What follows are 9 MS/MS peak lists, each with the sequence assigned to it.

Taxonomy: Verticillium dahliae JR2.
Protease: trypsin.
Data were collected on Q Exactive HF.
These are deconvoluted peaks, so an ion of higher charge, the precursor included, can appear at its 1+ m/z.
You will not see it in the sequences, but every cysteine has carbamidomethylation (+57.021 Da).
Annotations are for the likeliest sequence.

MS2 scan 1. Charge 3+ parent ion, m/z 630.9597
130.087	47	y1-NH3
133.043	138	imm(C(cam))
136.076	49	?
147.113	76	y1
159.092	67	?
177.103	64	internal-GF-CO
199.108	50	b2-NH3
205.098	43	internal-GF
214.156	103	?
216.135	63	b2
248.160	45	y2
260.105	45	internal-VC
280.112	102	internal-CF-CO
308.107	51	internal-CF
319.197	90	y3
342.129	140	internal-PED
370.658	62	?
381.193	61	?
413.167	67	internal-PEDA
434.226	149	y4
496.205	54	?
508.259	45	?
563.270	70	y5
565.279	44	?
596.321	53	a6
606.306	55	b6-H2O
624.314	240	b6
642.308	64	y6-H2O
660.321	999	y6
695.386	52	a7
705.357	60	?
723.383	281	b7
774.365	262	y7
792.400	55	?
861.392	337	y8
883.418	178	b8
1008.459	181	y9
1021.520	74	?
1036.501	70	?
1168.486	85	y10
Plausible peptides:
- SKGFGFVCFSNPEDATK 99%
PTMs: only the fixed ones; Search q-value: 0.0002; Neutral mass: 1889.857 Da

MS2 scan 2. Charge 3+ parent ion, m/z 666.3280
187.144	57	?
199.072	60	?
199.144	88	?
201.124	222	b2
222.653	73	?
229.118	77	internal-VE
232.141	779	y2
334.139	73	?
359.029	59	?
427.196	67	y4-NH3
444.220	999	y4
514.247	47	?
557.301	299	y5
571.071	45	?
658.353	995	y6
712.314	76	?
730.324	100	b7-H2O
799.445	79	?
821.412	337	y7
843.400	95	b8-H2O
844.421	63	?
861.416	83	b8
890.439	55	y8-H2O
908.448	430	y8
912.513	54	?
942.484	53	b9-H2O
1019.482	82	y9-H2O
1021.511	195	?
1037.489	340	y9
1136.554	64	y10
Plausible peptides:
- LSEDTTTLVESYTLPDGR 99%
PTMs: none; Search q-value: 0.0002; Source protein: Actin-related protein 2 (BJF96_g5229, A0A2J8C2V5); Neutral mass: 1995.962 Da

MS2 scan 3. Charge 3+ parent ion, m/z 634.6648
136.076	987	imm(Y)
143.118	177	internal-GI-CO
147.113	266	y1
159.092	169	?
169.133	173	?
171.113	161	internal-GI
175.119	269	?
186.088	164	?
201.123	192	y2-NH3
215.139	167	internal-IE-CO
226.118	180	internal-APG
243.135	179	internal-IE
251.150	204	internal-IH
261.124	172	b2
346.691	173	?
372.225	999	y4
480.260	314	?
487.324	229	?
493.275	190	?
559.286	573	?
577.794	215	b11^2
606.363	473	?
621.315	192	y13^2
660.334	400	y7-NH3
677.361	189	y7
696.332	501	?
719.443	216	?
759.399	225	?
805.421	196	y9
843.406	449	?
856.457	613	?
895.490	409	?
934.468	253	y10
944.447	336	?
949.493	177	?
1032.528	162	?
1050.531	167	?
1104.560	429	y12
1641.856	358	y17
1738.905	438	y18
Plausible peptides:
- YPSLSIHGIEGAFSAPGAK 99%
PTMs: none; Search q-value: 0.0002; Source protein: Peptidase M20 dimerisation domain-containing protein (BJF96_g7025, A0A2J8DQE1); Neutral mass: 1900.973 Da

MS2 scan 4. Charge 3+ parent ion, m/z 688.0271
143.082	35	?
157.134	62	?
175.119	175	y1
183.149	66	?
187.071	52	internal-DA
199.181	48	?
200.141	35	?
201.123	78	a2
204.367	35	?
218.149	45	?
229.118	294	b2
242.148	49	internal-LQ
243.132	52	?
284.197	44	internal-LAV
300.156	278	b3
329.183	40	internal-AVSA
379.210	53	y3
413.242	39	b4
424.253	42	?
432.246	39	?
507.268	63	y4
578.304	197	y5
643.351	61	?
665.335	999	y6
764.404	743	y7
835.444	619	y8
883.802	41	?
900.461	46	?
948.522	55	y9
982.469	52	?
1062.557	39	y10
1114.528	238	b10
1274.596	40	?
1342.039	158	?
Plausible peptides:
- LDALQDKTDNLAVSAQGFR 90%
PTMs: none; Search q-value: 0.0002; Source protein: V-SNARE coiled-coil homology domain-containing protein (BJF96_g5274, A0A2J8EBK2); Neutral mass: 2061.059 Da

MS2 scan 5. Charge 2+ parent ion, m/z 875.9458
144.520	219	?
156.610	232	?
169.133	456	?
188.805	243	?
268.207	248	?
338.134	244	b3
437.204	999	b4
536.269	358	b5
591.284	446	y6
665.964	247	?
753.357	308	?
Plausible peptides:
- [Gln->pyro-Glu]-QEPVVLPLWDPM[Oxidation]GSLA 90%
PTMs: cyclisation to pyroglutamate on the N-terminus and oxidation on M12; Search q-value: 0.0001; Neutral mass: 1749.877 Da

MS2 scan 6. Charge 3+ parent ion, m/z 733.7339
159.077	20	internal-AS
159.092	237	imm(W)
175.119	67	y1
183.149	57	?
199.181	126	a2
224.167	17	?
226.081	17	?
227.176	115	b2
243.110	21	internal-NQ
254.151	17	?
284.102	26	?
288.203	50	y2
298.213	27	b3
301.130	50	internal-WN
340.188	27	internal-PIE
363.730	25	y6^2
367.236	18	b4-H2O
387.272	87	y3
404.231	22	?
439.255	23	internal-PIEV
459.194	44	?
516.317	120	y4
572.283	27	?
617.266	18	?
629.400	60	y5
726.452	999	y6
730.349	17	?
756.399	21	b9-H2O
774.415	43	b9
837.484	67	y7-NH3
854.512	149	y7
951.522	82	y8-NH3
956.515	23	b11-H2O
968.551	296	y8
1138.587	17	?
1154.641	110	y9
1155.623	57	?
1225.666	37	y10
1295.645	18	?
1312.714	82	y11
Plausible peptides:
- ILASAFGGGLSAWNQPIEVIR 99%
PTMs: none; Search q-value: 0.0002; Source protein: Mitochondrial DNA replication protein YHM2 (BJF96_g5018, A0A2J8E547); Neutral mass: 2198.180 Da

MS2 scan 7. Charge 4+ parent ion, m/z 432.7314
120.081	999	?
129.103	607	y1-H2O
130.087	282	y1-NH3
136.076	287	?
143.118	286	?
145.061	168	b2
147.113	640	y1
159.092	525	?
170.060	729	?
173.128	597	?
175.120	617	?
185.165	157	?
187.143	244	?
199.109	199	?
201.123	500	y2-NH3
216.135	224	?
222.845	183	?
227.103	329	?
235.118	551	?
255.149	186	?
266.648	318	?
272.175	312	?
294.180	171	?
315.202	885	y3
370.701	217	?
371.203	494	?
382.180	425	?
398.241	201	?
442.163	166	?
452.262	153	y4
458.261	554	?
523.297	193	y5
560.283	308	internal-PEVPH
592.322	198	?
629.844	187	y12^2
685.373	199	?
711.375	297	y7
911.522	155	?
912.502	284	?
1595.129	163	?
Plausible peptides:
- SGPEVPHISLSTAHPAK 90%
PTMs: none; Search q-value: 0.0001; Neutral mass: 1726.896 Da

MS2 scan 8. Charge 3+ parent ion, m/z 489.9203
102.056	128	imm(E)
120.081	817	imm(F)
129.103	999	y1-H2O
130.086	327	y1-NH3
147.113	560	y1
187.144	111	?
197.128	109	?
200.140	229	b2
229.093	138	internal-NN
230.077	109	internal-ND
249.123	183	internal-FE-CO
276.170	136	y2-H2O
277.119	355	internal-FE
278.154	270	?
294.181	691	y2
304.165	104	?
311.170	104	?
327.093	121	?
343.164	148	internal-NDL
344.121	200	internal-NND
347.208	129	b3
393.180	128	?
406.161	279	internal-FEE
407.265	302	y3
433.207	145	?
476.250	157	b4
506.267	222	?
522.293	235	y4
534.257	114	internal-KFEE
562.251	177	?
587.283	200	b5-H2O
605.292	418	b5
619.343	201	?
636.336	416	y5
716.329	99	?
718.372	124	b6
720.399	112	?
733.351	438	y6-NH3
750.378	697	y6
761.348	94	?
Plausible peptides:
- AKFEELNNDLFK 99%
PTMs: none; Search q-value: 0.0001; Neutral mass: 1466.739 Da

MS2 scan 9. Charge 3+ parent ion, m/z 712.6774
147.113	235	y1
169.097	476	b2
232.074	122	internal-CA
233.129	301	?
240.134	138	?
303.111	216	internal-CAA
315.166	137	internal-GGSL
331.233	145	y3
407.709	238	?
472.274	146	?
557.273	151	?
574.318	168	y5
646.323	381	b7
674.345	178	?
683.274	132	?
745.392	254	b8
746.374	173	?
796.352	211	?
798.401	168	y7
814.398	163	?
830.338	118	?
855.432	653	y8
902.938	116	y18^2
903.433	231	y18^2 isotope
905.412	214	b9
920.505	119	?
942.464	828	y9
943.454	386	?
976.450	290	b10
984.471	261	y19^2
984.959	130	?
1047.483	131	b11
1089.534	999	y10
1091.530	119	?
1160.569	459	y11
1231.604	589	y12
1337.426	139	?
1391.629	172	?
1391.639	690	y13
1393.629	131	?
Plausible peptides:
- APYGGSLVCAAFSGSHQDAIK 99%
PTMs: only the fixed ones; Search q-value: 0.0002; Neutral mass: 2135.010 Da